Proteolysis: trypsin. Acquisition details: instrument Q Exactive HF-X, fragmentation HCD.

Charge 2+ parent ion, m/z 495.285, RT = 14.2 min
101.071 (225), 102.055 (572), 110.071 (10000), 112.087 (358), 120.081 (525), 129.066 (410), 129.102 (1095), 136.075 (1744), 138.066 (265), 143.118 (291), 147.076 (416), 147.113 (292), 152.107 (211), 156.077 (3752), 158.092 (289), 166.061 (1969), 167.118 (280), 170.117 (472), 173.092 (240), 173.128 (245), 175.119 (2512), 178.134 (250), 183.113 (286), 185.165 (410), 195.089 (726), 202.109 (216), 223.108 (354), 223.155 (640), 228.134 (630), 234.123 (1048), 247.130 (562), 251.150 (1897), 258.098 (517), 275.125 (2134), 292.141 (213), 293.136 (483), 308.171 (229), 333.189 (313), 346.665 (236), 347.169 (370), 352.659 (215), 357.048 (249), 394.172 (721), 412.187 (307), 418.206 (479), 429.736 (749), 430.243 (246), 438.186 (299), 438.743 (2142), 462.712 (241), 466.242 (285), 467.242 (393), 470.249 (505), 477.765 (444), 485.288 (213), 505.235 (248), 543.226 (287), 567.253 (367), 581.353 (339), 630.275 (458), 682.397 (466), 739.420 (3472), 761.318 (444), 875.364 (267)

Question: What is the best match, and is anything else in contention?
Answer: IHGTGIVHR (0.99)

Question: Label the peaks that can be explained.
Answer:
y_1: 175.12
y_5: 581.35
y_6: 682.40
y_7: 739.42
y_8++: 438.74
b_2: 251.15
b_3: 308.17
b_5: 466.24
y_1-NH3: 158.09
y_6-NH3++: 333.19
y_8-H2O++: 429.74
a_2: 223.16
int HG: 195.09
imm. H: 110.07
imm. R-NH3: 112.09

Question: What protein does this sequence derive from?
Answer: Serine/threonine-protein kinase STN8, chloroplastic (STN8, Q9LZV4), residues 299 to 307 (not unique: other genes encoding it, 3).

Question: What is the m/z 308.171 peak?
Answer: m/z 308.171: b_3, the first 3 residues (IHG), charge 1+.

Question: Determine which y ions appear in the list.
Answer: y1, y5, y6, y7 and y8.